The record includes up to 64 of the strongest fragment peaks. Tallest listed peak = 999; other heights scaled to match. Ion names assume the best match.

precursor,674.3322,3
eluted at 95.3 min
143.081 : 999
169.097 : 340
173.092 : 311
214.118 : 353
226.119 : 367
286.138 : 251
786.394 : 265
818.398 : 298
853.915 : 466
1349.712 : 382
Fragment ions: {"b2": 143.081, "y16(2+)": 853.915, "b3": 214.118, "AT internal": 173.092, "y15(2+)": 818.398, "y15-CH4SO(2+)": 786.394}
Proposed sequence: AAATAAEEDALKEAM[Oxidation]ALSNK
How sure: 60%
Observed mass: 2019.975 Da

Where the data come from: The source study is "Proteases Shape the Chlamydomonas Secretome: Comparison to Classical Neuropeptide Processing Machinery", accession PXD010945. Derived from Chlamydomonas reinhardtii. Digestion protease: trypsin. Instrument for these spectra: Orbitrap Fusion.